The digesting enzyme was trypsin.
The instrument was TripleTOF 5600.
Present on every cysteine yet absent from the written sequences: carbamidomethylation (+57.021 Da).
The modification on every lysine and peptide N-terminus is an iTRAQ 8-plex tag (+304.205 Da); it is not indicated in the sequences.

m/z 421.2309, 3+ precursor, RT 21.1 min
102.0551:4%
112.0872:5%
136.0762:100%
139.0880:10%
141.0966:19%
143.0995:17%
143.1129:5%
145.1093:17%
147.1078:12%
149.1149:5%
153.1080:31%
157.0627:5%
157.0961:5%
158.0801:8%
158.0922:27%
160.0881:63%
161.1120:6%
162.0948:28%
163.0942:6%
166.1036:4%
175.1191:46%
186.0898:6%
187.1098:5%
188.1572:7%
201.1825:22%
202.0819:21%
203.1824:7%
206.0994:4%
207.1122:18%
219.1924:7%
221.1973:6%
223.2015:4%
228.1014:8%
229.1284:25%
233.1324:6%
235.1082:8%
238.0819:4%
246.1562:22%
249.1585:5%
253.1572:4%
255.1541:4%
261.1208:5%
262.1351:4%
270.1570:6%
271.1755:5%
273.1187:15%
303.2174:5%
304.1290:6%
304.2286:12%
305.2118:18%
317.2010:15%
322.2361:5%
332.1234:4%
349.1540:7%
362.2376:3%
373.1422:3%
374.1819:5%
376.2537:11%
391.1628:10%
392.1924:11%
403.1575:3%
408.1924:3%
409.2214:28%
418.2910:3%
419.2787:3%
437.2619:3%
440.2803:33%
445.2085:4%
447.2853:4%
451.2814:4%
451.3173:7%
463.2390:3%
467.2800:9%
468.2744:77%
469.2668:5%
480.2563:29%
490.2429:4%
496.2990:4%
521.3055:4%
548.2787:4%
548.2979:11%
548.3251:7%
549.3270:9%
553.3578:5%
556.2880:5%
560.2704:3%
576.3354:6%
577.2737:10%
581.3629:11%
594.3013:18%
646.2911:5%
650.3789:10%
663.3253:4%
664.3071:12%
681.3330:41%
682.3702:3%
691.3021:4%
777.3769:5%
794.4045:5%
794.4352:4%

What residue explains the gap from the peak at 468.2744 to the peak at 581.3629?
The observed gap, 113.0885, agrees with the residue mass of leucine or isoleucine (L/I), 113.0841.

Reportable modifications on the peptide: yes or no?
No modification to report.

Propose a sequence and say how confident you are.
YLSNAYAR
Conf.: 99%

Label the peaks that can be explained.
175.1191 y1, 246.1562 y2, 409.2214 y3, 480.2563 y4, 594.3013 y5, 681.3330 y6, 794.4045 y7, 468.2744 b1, 581.3629 b2, 158.0922 y1-NH3, 229.1284 y2-NH3, 392.1924 y3-NH3, 577.2737 y5-NH3, 663.3253 y6-H2O, 664.3071 y6-NH3, 650.3789 b3-H2O, 440.2803 a1, 553.3578 a2, 202.0819 internal SN, 207.1122 internal AY-CO, 235.1082 internal AY, 273.1187 internal SNA, 349.1540 internal NAY, 112.0872 immonium R-NH3, 136.0762 immonium Y, 305.2118 cleaved tag